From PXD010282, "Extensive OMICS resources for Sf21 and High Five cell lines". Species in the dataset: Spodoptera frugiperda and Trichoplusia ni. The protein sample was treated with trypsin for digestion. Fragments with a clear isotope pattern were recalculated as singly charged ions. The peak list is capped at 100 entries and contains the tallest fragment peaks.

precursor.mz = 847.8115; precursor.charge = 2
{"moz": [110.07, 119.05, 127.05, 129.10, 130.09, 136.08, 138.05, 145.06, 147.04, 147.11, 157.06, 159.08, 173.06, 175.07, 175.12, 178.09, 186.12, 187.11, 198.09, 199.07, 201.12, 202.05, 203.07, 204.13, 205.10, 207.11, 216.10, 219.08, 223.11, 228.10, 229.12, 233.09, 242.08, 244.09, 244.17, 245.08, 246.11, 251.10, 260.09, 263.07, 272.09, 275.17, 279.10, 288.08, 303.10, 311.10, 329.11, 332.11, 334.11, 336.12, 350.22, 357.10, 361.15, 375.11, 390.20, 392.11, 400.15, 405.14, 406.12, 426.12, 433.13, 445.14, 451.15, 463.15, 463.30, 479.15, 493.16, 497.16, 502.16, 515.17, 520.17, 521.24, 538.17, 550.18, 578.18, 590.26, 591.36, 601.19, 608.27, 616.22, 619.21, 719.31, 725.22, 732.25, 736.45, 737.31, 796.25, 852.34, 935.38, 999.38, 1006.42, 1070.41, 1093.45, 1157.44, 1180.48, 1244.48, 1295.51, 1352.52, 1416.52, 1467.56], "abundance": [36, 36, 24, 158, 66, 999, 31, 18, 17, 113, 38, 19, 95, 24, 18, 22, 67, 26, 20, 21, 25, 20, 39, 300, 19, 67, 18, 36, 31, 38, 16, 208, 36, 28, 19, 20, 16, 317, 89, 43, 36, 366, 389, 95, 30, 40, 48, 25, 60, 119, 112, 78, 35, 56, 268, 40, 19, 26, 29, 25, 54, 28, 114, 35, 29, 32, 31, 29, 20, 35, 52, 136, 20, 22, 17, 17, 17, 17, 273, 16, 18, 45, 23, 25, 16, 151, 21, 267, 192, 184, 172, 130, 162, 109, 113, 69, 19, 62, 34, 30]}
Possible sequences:
  YDGDSSAM[+15.9949]DESMDAGK (confidence 99%)
PTMs: oxidation on M8
Formula: C65H99N17O32S2
Precursor mass error: +0.1 ppm
Share of listed intensity explained: 82%
Backbone bonds with an ion: 14 of 15
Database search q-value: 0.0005
Stretches of unproven order: Y1-D2
Matched peaks: y1-H2O = 129.10, y1-NH3 = 130.09, imm(Y) = 136.08, internal-DG-CO = 145.06, y1 = 147.11, internal-SS-H2O = 157.06, internal-SA = 159.08, internal-DG = 173.06, internal-SS = 175.07, y2-H2O = 186.12, y2-NH3 = 187.11, internal-DS = 203.07, y2 = 204.13, internal-AM[+15.9949] = 219.08, internal-SSA-H2O = 228.10, internal-GDS-H2O = 242.08, internal-DAG = 244.09, internal-DE = 245.08, internal-SSA = 246.11, a2 = 251.10, internal-GDS = 260.09, internal-M[+15.9949]D = 263.07, y3 = 275.17, b2 = 279.10, internal-DGD = 288.08, internal-DES = 332.11, internal-AM[+15.9949]D = 334.11, b3 = 336.12, internal-DGDS = 375.11, y4 = 390.20, internal-M[+15.9949]DE = 392.11, internal-SMDA = 405.14, b4-H2O = 433.13, b4 = 451.15, internal-AM[+15.9949]DE = 463.15, internal-M[+15.9949]DES = 479.15, b5-H2O = 520.17, y5 = 521.24, b5 = 538.17, y6-H2O = 590.26, y6 = 608.27, y7-H2O = 719.31, y7 = 737.31, y8 = 852.34, y9-CH4SO = 935.38, y9 = 999.38, y10-CH4SO = 1006.42, y10 = 1070.41, y11-CH4SO = 1093.45, y11 = 1157.44, y12-CH4SO = 1180.48, y12 = 1244.48, y13-CH4SO = 1295.51, y14-CH4SO = 1352.52, y14 = 1416.52, y15-CH4SO = 1467.56